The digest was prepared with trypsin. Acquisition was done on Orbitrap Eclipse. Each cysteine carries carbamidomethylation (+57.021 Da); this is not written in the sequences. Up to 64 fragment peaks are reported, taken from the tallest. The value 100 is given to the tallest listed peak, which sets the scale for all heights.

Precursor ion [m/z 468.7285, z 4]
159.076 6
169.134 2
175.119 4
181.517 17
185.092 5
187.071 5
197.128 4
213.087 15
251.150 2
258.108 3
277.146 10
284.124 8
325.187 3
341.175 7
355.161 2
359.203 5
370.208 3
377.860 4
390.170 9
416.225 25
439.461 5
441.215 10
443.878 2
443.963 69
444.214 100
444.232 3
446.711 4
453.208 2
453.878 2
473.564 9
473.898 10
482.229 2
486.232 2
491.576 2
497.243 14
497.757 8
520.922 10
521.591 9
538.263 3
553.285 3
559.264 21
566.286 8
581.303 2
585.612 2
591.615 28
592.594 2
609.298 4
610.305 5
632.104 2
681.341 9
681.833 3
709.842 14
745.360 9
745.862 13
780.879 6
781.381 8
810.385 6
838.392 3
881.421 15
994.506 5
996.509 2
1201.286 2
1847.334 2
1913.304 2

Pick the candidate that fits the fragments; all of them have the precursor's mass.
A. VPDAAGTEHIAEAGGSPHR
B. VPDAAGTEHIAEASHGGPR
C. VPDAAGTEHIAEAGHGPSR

VPDAAGTEHIAEAGHGPSR (C).

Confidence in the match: high
Peaks accounted for: 175.12: y1, 359.20: y3, 416.23: y4, 553.29: y5, 277.15: y5 2+, 610.31: y6, 681.34: y7, 341.18: y7 2+, 810.39: y8, 881.42: y9, 441.22: y9 2+, 994.51: y10, 497.76: y10 2+, 566.29: y11 2+, 377.86: y11 3+, 709.84: y14 2+, 473.56: y14 3+, 745.36: y15 2+, 497.24: y15 3+, 780.88: y16 2+, 520.92: y16 3+, 838.39: y17 2+, 559.26: y17 3+, 591.62: y18 3+, 443.96: y18 4+, 197.13: b2, 486.23: b15 3+, 169.13: a2, 159.08: int. GT, 185.09: int. PS, 187.07: int. DA, 213.09: int. PD, 251.15: int. HI, 258.11: int. DAA, 284.12: int. PDA, 355.16: int. PDAA, 444.21: y18 4+ isotope, 473.90: y14 3+ isotope, 745.86: y15 2+ isotope, 781.38: y16 2+ isotope